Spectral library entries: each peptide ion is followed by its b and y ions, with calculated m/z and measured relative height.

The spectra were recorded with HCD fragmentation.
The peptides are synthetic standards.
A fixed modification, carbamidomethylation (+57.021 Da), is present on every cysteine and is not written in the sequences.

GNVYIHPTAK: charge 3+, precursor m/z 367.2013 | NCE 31
136.074	71	immonium Y
147.113	19	y(1)
172.072	51	b(2)
208.629	13	y(4)²⁺
218.150	15	y(2)
271.140	4	b(3)
277.158	55	y(5)²⁺
319.198	13	y(3)
333.700	43	y(6)²⁺
415.232	47	y(7)²⁺
416.250	100	y(4)
464.766	23	y(8)²⁺
521.788	1	y(9)²⁺
553.309	40	y(5)
666.393	21	y(6)
684.346	1	b(6)
781.399	1	b(7)
829.457	7	y(7)
928.525	1	y(8)

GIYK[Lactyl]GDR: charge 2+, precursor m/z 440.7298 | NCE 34
171.113	9	b(2)
175.119	44	y(1)
274.145	2	y(4)²⁺
290.146	4	y(2)
347.167	52	y(3)
355.677	11	y(5)²⁺
547.283	59	y(4)
710.347	100	y(5)

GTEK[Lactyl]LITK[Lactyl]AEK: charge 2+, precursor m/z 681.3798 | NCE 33
147.113	100	y(1)
159.076	12	b(2)
276.155	6	y(2)
347.193	15	y(3)
488.235	9	b(4)
547.309	12	y(4)
648.356	46	y(5)
761.440	55	y(6)
874.524	49	y(7)
1074.641	13	y(8)
1203.683	6	y(9)

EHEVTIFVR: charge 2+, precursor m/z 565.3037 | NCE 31
175.119	55	y(1)
248.114	1	b(4)²⁺
267.109	75	b(2)
274.187	5	y(2)
298.637	1	b(5)²⁺
396.151	37	b(3)
421.256	18	y(3)
478.248	1	b(8)²⁺
495.220	4	b(4)
500.782	31	y(8)²⁺
534.340	19	y(4)
596.267	5	b(5)
635.388	71	y(5)
709.352	3	b(6)
734.456	68	y(6)
863.499	100	y(7)
955.488	1	b(8)
1000.557	1	y(8)

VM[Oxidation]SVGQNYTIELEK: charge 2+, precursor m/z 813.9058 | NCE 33
147.113	32	y(1)
247.111	91	b(2)
276.155	17	y(2)
334.143	63	b(3)
389.239	21	y(3)
518.282	41	y(4)
631.366	24	y(5)
732.334	8	b(7)
732.414	35	y(6)
895.477	28	y(7)
996.445	5	b(9)
1009.520	31	y(8)
1137.579	11	y(9)
1194.600	100	y(10)
1293.668	26	y(11)
1380.701	72	y(12)

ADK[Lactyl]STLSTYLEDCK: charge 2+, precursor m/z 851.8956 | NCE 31
147.113	20	y(1)
187.071	6	b(2)
387.187	100	b(3)
388.195	23	b(7)²⁺
422.170	1	y(3)
474.219	8	b(4)
551.213	2	y(4)
575.267	6	b(5)
658.806	3	y(11)²⁺
775.383	1	b(7)
816.377	5	y(13)²⁺
876.431	2	b(8)
1015.440	1	y(8)
1152.578	1	b(10)

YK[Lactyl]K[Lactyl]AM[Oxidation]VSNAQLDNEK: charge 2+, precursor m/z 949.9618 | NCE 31
147.113	10	y(1)
276.155	13	y(2)
364.187	100	b(2)
390.198	21	y(3)
505.225	13	y(4)
564.303	43	b(3)
618.309	24	y(5)
635.340	37	b(4)
641.311	2	b(10)²⁺
746.368	20	y(6)
768.372	10	y(13)²⁺
782.375	1	b(5)
817.405	19	y(7)
881.444	3	b(6)
1018.480	22	y(9)
1117.548	17	y(10)
1153.556	2	b(9)
1264.584	21	y(11)
1335.621	28	y(12)
1535.737	8	y(13)

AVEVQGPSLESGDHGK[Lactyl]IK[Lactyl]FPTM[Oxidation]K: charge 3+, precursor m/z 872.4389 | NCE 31
147.113	21	y(1)
171.113	87	b(2)
294.148	13	y(2)
300.155	100	b(3)
395.196	6	y(3)
399.224	21	b(4)
420.220	5	y(6)²⁺
492.249	35	y(4)
527.282	2	b(5)
584.304	3	b(6)
605.331	3	y(9)²⁺
639.317	21	y(5)
681.357	1	b(7)
703.831	2	b(14)²⁺
732.342	2	b(15)²⁺
803.401	3	y(13)²⁺
832.400	5	b(16)²⁺
839.433	15	y(6)
867.922	10	y(14)²⁺
924.464	4	y(15)²⁺
952.517	4	y(7)
967.980	10	y(16)²⁺
1016.506	13	y(17)²⁺
1045.017	46	y(18)²⁺
1109.046	9	y(19)²⁺
1158.581	13	y(20)²⁺
1209.655	5	y(9)
1223.102	4	y(21)²⁺
1272.636	3	y(22)²⁺
1346.714	4	y(10)
1461.741	1	y(11)
1518.762	1	y(12)
1605.794	1	y(13)
1663.792	2	b(16)

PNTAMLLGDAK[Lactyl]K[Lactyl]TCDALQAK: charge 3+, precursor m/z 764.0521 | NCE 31
147.113	67	y(1)
212.103	43	b(2)
218.150	85	y(2)
313.151	88	b(3)
346.208	45	y(3)
384.188	40	b(4)
459.293	51	y(4)
515.228	41	b(5)
530.330	15	y(5)
628.312	53	b(6)
645.357	56	y(6)
653.837	9	y(10)²⁺
692.861	11	b(12)²⁺
741.396	7	b(7)
746.869	52	y(12)²⁺
775.380	11	y(13)²⁺
798.418	15	b(8)
831.922	9	y(14)²⁺
880.913	9	b(15)²⁺
906.435	38	y(8)
913.445	20	b(9)
972.974	6	b(17)²⁺
984.482	100	b(10)
1184.598	20	b(11)

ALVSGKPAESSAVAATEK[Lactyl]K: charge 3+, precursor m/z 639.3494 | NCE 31
147.113	19	y(1)
185.128	100	b(2)
284.197	20	b(3)
289.163	3	y(4)²⁺
324.682	6	y(5)²⁺
347.229	32	y(2)
360.200	1	y(6)²⁺
371.229	5	b(4)
409.735	3	y(7)²⁺
427.243	7	b(9)²⁺
428.250	1	b(5)
476.271	34	y(3)
532.285	1	y(10)²⁺
549.793	5	b(12)²⁺
556.345	6	b(6)
577.319	46	y(4)
634.846	1	b(14)²⁺
648.356	64	y(5)
670.364	3	b(15)²⁺
680.851	6	y(13)²⁺
719.393	98	y(6)
724.435	3	b(8)
744.899	5	y(14)²⁺
773.410	4	y(15)²⁺
785.410	3	b(17)²⁺
816.926	16	y(16)²⁺
818.462	18	y(7)
853.478	3	b(9)
866.460	18	y(17)²⁺
885.468	1	b(18)²⁺
889.499	8	y(8)
976.531	9	y(9)
1027.542	7	b(11)
1063.563	9	y(10)
1098.579	31	b(12)
1197.647	1	b(13)
1360.695	16	y(13)

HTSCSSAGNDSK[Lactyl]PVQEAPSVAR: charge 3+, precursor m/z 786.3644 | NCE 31
175.119	14	y(1)
239.114	8	b(2)
265.158	3	y(5)²⁺
300.677	1	y(6)²⁺
345.224	1	y(3)
429.227	7	y(8)²⁺
432.257	2	y(4)
478.762	1	y(9)²⁺
527.288	35	y(10)²⁺
529.309	43	y(5)
600.346	30	y(6)
627.346	3	y(11)²⁺
701.289	1	b(13)²⁺
729.389	23	y(7)
788.299	5	b(8)
857.448	36	y(8)
892.942	1	y(17)²⁺
936.458	2	y(18)²⁺
956.516	9	y(9)
963.418	1	b(18)²⁺
1053.569	100	y(10)
1253.685	4	y(11)
1340.717	1	y(12)
1455.744	1	y(13)